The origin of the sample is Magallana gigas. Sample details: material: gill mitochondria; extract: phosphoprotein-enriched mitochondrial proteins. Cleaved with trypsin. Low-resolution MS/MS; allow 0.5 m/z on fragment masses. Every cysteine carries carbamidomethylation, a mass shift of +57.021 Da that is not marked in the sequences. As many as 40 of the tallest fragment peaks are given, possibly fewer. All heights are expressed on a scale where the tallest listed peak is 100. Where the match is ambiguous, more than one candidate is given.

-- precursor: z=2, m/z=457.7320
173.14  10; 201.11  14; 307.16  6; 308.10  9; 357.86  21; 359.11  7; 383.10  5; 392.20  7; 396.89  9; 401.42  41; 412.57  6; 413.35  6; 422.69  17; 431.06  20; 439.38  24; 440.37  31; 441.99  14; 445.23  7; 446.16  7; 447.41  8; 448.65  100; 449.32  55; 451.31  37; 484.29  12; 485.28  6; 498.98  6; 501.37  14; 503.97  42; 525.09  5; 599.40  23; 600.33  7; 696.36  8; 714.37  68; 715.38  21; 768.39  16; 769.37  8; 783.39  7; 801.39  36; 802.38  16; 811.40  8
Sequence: LSDDTVHK (0.99)
Formula: C38H63N11O15
Monoisotopic mass: 913.4505 Da
Intensity explained: 57%
Backbone bonds with an ion: 6 of 7
Measured neutral mass: 913.449 Da
Residues whose order the peaks leave open: V6-H7
Explained peaks:
173.14,a2
201.11,b2
357.86,y6^2+
383.10,y3
392.20,y7-H2O^2+
401.42,y7^2+
431.06,b4
448.65,p-H2O^2+
484.29,y4
599.40,y5
600.33,y5 isotope
696.36,y6-H2O
714.37,y6
715.38,y6 isotope
768.39,b7
769.37,b7 isotope
783.39,y7-H2O
801.39,y7
802.38,y7 isotope